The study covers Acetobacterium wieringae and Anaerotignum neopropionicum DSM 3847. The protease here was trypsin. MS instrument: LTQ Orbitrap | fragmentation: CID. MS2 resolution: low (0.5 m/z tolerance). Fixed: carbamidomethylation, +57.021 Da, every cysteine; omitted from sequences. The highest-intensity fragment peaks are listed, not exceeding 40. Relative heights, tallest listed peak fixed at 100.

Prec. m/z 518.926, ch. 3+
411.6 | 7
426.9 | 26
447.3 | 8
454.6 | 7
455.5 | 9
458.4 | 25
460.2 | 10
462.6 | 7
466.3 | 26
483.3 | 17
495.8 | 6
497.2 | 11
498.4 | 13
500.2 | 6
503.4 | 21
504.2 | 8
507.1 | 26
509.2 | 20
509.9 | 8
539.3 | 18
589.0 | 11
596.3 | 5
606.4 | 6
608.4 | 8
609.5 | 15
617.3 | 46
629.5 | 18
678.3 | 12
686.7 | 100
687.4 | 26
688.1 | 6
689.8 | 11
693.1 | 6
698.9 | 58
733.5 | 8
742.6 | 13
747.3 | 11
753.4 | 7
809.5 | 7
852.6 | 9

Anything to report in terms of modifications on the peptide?
None to report.

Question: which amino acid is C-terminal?
Lysine, i.e. K.

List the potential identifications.
ASYGVSKEETLENK 99%

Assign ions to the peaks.
b8++ (411.6); b5-H2O (460.2); y8++ (495.8); y4 (503.4); y4 iso1 (504.2); y9++ (539.3); y10++ (589.0); y11-H2O++ (608.4); y11++ (617.3); y12++ (698.9); y6 or y13-H2O++ (733.5); y13++ (742.6)

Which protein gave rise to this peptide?
Insulinase family protein (LNN31_12925, A0ABY6HBG5, Acetobacterium wieringae), residues 283 to 296 (shared; other genes: 2).

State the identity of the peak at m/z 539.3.
The peak at m/z 539.3 is assigned to y9++, which represents the last 9 residues (SKEETLENK), charge 2+.